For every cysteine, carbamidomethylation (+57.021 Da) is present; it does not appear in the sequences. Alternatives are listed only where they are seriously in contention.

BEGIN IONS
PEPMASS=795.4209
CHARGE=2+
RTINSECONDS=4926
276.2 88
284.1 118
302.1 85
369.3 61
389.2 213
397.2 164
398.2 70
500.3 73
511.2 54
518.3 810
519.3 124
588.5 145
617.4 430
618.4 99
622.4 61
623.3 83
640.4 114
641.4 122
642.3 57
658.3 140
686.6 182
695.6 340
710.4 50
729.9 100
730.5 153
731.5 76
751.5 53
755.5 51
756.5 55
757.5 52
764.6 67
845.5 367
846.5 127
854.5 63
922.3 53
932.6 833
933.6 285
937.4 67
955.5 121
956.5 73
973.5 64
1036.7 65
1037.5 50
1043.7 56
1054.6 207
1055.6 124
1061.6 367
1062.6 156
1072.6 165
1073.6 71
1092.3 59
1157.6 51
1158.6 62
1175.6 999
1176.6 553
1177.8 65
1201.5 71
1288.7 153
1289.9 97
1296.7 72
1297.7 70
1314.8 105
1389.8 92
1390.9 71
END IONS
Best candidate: SLTINESDLVEITR
Chance of being right: 0.50
Also possible: SITINESDLVEITR - 0.50
The sequence fits with Ile and with Leu.
Neutral mass: 1588.827 Da
What each peak is (top candidate): 276.2 = y(2)+; 284.1 = b(3)-H2O+; 302.1 = b(3)+; 389.2 = y(3)+; 397.2 = b(4)-H2O+; 500.3 = y(4)-H2O+; 511.2 = b(5)-H2O+; 518.3 = y(4)+; 519.3 = y(4)+ iso1; 588.5 = y(10)++; 617.4 = y(5)+; 618.4 = y(5)+ iso1; 640.4 = b(6)-H2O+; 641.4 = b(6)-NH3+; 642.3 = b(6)-NH3+ iso1; 658.3 = b(6)+; 686.6 = y(12)-H2O++; 695.6 = y(12)++; 730.5 = y(6)+; 731.5 = y(6)+ iso1; 845.5 = y(7)+; 846.5 = y(7)+ iso1; 932.6 = y(8)+; 933.6 = y(8)+ iso1; 955.5 = b(9)-H2O+; 973.5 = b(9)+; 1043.7 = y(9)-H2O+; 1054.6 = b(10)-H2O+; 1055.6 = b(10)-H2O+ iso1; 1061.6 = y(9)+; 1062.6 = y(9)+ iso1; 1072.6 = b(10)+; 1073.6 = b(10)+ iso1; 1157.6 = y(10)-H2O+; 1158.6 = y(10)-NH3+; 1175.6 = y(10)+; 1176.6 = y(10)+ iso1; 1201.5 = b(11)+; 1288.7 = y(11)+; 1289.9 = y(11)+ iso1; 1296.7 = b(12)-H2O+; 1314.8 = b(12)+; 1389.8 = y(12)+; 1390.9 = y(12)+ iso1

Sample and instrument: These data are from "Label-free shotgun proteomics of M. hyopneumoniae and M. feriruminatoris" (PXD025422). Species in the dataset: Mesomycoplasma hyopneumoniae 232 and Mycoplasma feriruminatoris. Washed cell pellets lysed in urea or SDS (FASP) buffer, reduced, alkylated, digested with Lys-C then trypsin, C18 desalted; nanoLC C18 120 min gradient on LTQ-Orbitrap Velos Pro, positive DDA top-20 CID. Experimental condition: strain: 232; material: cells; medium: Hayflick medium without glucose with 0.5% sodium pyruvate; time: 48 h growth. The enzyme used for digestion was trypsin. For these measurements the instrument was LTQ Orbitrap Velos and fragmentation was done by CID. Fragment masses are of low resolution, good to about 0.5 m/z.